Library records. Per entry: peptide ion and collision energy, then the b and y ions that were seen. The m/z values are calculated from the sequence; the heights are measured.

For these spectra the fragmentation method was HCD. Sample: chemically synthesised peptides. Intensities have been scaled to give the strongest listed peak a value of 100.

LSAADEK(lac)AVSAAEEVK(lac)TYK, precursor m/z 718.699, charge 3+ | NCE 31
710.408  100 y5; 147.113  90 y1; 839.451  88 y6; 968.494  79 y7; 411.224  78 y3; 858.420  66 b8; 272.160  62 b3; 611.340  61 y4; 1039.531  60 y8; 429.714  59 b8^2;
787.383  50 b7; 201.123  45 b2; 1197.600  45 y10; 1110.568  43 y9; 587.267  41 b6; 957.489  29 b9; 310.176  28 y2; 394.195  23 b7^2; 522.764  14 b10^2; 558.283  12 b11^2;
484.750  9 y7^2; 355.708  6 y5^2; 1367.705  4 y12; 520.269  3 y8^2; 1296.668  2 y11; 906.449  1 y15^2; 1743.865  1 b16

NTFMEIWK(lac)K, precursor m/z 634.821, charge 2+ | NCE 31
533.308  100 y3; 216.098  95 b2; 347.229  92 y2; 1053.544  83 y7; 906.475  65 y6; 775.435  60 y5; 147.113  57 y1; 646.392  38 y4; 363.166  20 b3; 494.207  14 b4;
922.413  8 b7; 1154.591  4 y8; 323.700  4 y4^2; 623.249  3 b5; 453.741  2 y6^2; 527.276  2 y7^2

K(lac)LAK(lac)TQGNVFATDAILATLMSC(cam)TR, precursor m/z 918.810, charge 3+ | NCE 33
542.803  100 b9^2; 1084.600  76 b9; 385.245  30 b3; 585.361  28 b4; 985.531  28 b8; 616.338  28 b10^2; 651.856  27 b11^2; 795.412  27 b14^2; 175.119  20 y1; 493.269  17 b8^2;
314.207  17 b2; 759.894  16 b13^2; 1231.668  16 b10; 702.380  16 b12^2; 814.467  15 b6; 686.408  13 b5; 1302.705  12 b11; 276.167  12 y2; 1589.817  9 b14; 851.954  6 b15^2;
871.488  5 b7; 436.248  4 b7^2; 407.737  4 b6^2

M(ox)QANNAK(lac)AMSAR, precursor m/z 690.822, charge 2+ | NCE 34
1105.542  100 y10; 1034.505  81 y9; 535.266  61 y5; 735.382  49 y6; 276.101  42 b2; 806.419  41 y7; 920.462  39 y8; 464.229  27 y4; 347.138  26 b3; 333.188  24 y3;
175.119  12 y1; 1233.600  8 y11; 246.156  7 y2; 646.261  5 b6; 575.224  5 b5; 461.181  4 b4

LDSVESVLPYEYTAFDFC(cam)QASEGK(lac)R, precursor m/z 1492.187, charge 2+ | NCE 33
316.150  100 b3; 432.257  72 y3; 175.119  57 y1; 648.331  33 y5; 229.118  33 b2; 544.261  33 b5; 719.368  29 y6; 847.427  27 y7; 730.362  27 b7; 415.219  26 b4;
631.293  22 b6; 561.299  17 y4; 843.446  13 b8

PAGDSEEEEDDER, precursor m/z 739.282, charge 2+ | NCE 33
175.119  100 y1; 690.755  82 y12^2; 226.119  71 b3; 428.178  16 b5; 557.220  11 b6; 663.258  10 y5; 686.263  10 b7; 169.097  5 b2

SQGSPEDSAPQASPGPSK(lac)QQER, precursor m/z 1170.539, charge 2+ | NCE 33
1098.554  100 y9; 1481.734  93 y13; 1185.586  40 y10; 1256.623  26 y11; 741.371  14 y13^2; 944.480  12 y7; 1552.771  11 y14; 1001.501  10 y8; 216.098  9 b2; 175.119  8 y1;
560.279  8 y4; 1639.803  8 y15; 859.343  7 b9; 432.220  7 y3; 360.151  7 b4; 586.247  6 b6; 273.119  4 b3; 304.162  3 y2; 701.274  3 b7

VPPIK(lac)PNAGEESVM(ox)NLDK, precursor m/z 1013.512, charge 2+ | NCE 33
1419.642  100 y13; 963.977  76 y17^2; 607.381  49 b5; 197.128  43 b2; 1075.578  34 b10; 294.181  23 b3; 1829.895  21 y16; 1619.758  20 y14; 262.140  18 y2; 147.113  16 y1;
636.302  14 y5; 489.267  12 y4; 915.451  11 y16^2; 407.265  11 b4; 822.403  9 y7; 1390.721  8 b13; 375.224  7 y3

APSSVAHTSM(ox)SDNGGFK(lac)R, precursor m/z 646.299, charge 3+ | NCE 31
884.900  100 y16^2; 750.389  83 y6; 169.097  83 b2; 636.346  70 y5; 579.325  43 y4; 175.119  37 y1; 841.384  33 y15^2; 865.416  31 y7; 952.448  29 y8; 1186.516  24 y10;
712.815  23 y12^2; 748.333  20 y13^2; 522.303  18 y3; 1287.563  18 y11; 256.129  15 b3; 375.235  15 y2; 594.253  14 b12^2; 261.655  13 y3^2; 1187.500  13 b12; 1099.484  11 y9;
797.868  10 y14^2; 933.426  9 y17^2; 442.230  9 b5; 419.706  7 b9^2; 433.212  7 y7^2; 881.889  7 b17^2; 1424.622  4 y12; 513.267  3 b6; 375.698  3 y6^2; 536.740  3 b11^2;
343.161  3 b4; 493.224  2 b10^2; 650.326  2 b7; 985.441  2 b10; 651.275  2 b13^2; 679.786  1 b14^2

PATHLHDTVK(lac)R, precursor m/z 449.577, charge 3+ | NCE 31
625.336  100 y10^2; 414.222  98 y6^2; 175.119  88 y1; 690.378  72 y5; 575.351  66 y4; 827.437  60 y6; 539.294  37 y8^2; 589.817  35 y9^2; 940.521  34 y7; 407.204  34 b4;
437.214  33 b8^2; 474.303  29 y3; 386.690  25 b7^2; 169.097  24 b2; 470.764  12 y7^2; 375.235  11 y2; 260.648  10 b5^2; 270.145  6 b3; 288.179  3 y4^2; 772.374  1 b7

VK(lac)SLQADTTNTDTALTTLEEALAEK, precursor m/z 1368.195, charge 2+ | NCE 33
300.192  100 b2; 387.224  87 b3; 1003.531  39 y9; 347.193  38 y3; 1104.578  37 y10; 531.314  36 y5; 460.277  29 y4; 660.356  27 y6; 1389.747  23 y13; 789.399  23 y7;
500.308  22 b4; 902.483  17 y8; 628.366  15 b5; 1288.699  14 y12; 147.113  12 y1